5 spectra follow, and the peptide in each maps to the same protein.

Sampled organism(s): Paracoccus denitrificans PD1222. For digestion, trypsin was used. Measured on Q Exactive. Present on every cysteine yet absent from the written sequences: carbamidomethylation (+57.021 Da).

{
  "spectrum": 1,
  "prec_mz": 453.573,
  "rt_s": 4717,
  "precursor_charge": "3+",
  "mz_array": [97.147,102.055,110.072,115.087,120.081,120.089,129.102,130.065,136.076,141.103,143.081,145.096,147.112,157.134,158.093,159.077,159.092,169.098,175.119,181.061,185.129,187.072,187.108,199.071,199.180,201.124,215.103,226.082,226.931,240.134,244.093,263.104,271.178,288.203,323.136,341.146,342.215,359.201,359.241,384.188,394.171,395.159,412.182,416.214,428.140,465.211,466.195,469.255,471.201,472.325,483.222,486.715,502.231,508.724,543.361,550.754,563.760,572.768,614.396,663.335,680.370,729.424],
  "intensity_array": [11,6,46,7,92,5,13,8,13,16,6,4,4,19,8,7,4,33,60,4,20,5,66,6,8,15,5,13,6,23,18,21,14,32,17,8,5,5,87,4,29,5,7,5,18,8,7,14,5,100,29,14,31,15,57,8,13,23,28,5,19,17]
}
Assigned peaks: 175.12 (y1); 288.20 (y2); 359.24 (y3); 472.33 (y4); 543.36 (y5); 614.40 (y6); 729.42 (y7); 244.09 (b2); 341.15 (b3); 412.18 (b4); 483.22 (b5); 158.09 (y1-17); 271.18 (y2-17); 342.22 (y3-17); 226.08 (b2-18); 323.14 (b3-18); 394.17 (b4-18); 395.16 (b4-17); 465.21 (b5-18); 466.20 (b5-17); 102.06 (a1); 384.19 (a4); 115.09 (int AA-28); 141.10 (int PA-28); 143.08 (int AA); 157.13 (int AL-28); 159.08 (int DA-28); 169.10 (int PA); 185.13 (int AL); 187.07 (int DA); 240.13 (int PAA); 263.10 (int FD); 502.23 (int PAAFD); 120.08 (imm F)
What it could be:
* ENPAAFDAALALR 0.99

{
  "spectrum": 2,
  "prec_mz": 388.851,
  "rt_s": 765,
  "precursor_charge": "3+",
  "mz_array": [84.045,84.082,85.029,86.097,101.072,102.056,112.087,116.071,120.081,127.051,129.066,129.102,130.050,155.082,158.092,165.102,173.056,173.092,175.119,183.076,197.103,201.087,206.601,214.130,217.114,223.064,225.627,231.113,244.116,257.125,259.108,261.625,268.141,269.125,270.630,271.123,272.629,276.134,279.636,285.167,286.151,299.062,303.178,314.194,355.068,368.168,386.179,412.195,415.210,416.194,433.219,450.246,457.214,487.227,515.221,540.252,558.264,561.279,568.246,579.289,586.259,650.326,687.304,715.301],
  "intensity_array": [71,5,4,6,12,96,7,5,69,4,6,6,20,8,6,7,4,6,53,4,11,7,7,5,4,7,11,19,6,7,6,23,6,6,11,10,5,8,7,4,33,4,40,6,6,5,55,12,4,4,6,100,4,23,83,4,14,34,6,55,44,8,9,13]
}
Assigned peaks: 175.12 (y1); 303.18 (y2); 450.25 (y3); 225.63 (y3^2+); 579.29 (y4); 650.33 (y5); 214.13 (b2); 386.18 (b4); 515.22 (b5); 586.26 (b6); 715.30 (b7); 158.09 (y1-17); 285.17 (y2-18); 286.15 (y2-17); 433.22 (y3-17); 217.11 (y3-17^2+); 561.28 (y4-18); 197.10 (b2-17); 368.17 (b4-18); 568.25 (b6-18); 487.23 (a5); 558.26 (a6); 687.30 (a7); 173.06 (int GD); 173.09 (int EA-28); 183.08 (int EA-18); 201.09 (int EA); 276.13 (int FQ); 84.05 (imm E-18); 101.07 (imm Q); 102.06 (imm E); 112.09 (imm R-17); 120.08 (imm F)
What it could be:
* GRGDEAEFQR 0.99

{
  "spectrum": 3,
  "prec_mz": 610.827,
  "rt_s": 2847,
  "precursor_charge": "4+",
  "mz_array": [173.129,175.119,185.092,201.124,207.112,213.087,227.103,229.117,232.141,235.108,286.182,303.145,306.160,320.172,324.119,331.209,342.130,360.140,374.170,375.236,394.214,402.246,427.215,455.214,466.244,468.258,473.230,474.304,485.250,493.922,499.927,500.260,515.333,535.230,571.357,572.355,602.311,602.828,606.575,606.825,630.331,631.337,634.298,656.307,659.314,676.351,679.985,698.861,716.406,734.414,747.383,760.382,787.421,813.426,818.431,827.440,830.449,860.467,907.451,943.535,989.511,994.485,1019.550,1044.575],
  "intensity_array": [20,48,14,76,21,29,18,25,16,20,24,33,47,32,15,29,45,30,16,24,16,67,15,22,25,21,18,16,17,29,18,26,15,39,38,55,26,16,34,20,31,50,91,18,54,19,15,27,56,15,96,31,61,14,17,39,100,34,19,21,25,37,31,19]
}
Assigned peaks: 175.12 (y1); 232.14 (y2); 331.21 (y3); 402.25 (y4); 515.33 (y5); 572.36 (y6); 716.41 (y8); 830.45 (y9); 943.54 (y10); 1044.58 (y11); 827.44 (y16^2+); 320.17 (b2); 602.31 (b6); 787.42 (b8); 394.21 (b8^2+); 630.33 (b12^2+); 698.86 (b13^2+); 466.24 (b13^3+); 499.93 (b14^3+); 813.43 (y9-17); 818.43 (y16-18^2+); 303.15 (b2-17); 606.58 (p-17^4+); 227.10 (int PE); 374.17 (int PEF); 468.26 (int PAGGGK); 485.25 (int FVHT); 500.26 (b14^3+ M+1); 606.83 (p-17^4+ M+1)
What it could be:
* YRPAGGGKPEFVHTLNGSGLAVGR 0.99
Looks chimeric with: ETEIIVNDMR, 2+, precursor 610.30. Ions: 306.16 (y2); 360.14 (b3); 535.23 (y4); 634.30 (y5); 747.38 (y6); 860.47 (y7); 989.51 (y8)

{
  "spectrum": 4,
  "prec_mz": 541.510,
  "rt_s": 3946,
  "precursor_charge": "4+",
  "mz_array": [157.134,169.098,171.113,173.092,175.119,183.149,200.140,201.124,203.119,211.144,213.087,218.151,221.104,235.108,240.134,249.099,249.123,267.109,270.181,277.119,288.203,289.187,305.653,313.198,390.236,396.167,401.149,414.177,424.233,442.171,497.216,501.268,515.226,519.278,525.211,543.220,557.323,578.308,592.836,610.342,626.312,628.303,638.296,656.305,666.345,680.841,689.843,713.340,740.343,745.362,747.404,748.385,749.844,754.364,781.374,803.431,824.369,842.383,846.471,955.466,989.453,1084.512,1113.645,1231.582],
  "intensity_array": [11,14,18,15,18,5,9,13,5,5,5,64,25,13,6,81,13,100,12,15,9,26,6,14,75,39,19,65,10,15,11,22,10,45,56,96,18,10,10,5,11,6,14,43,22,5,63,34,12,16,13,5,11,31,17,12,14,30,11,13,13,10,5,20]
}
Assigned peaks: 218.15 (y2); 289.19 (y3); 390.24 (y4); 519.28 (y5); 666.35 (y6); 781.37 (y7); 689.84 (y13^2+); 754.36 (y14^2+); 267.11 (b2); 414.18 (b3); 543.22 (b4); 656.31 (b5); 626.31 (b11^2+); 200.14 (y2-18); 201.12 (y2-17); 501.27 (y5-18); 680.84 (y13-18^2+); 745.36 (y14-18^2+); 249.10 (b2-18); 396.17 (b3-18); 525.21 (b4-18); 638.30 (b5-18); 740.34 (b13-18^2+); 515.23 (a4); 173.09 (int TA); 249.12 (int FE-28); 277.12 (int FE); 313.20 (int GVR); 401.15 (int PGMD)
What it could be:
* EHFEIEGVRPGMDFETAAK 0.99
Looks chimeric with: GLVALQDDPAAPAVVHAVQHR, 4+, precursor 541.80. Ions: 171.11 (b2); 175.12 (y1); 270.18 (b3); 610.34 (y5); 747.40 (y6); 846.47 (y7)

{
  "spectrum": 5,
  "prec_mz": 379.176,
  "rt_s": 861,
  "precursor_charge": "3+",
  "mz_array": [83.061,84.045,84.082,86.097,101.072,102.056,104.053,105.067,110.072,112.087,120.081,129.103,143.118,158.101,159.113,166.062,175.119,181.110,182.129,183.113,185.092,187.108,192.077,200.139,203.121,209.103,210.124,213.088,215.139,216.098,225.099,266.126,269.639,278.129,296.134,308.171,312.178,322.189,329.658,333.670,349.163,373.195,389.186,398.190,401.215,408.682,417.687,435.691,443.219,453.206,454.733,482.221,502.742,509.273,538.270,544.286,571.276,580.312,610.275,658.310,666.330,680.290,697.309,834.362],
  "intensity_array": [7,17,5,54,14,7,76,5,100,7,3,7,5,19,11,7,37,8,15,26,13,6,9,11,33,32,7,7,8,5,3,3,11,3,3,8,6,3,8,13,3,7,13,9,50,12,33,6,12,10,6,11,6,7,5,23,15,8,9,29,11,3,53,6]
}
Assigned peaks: 175.12 (y1); 322.19 (y2); 482.22 (y3); 610.28 (y4); 697.31 (y5); 349.16 (y5^2+); 834.36 (y6); 417.69 (y6^2+); 453.21 (y7^2+); 502.74 (y8^2+); 680.29 (y5-17); 408.68 (y6-18^2+); 203.12 (a2); 181.11 (int AH-28); 209.10 (int AH); 216.10 (int SQ); 225.10 (int HS); 296.13 (int AHS); 308.17 (int VAH); 84.05 (imm Q-17); 101.07 (imm Q); 104.05 (imm M); 110.07 (imm H); 112.09 (imm R-17); 120.08 (imm F)
What it could be:
* MVAHSQCFR 0.99

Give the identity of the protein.
Serine--tRNA ligase (serS, A1B4S2).

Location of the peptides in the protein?
ENPAAFDAALALR (9-21), GRGDEAEFQR (63-72), EHFEIEGVRPGMDFETAAK (140-158), MVAHSQCFR (254-262), YRPAGGGKPEFVHTLNGSGLAVGR (368-391).

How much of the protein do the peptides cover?
Out of 430 residues, 75; that is 17%.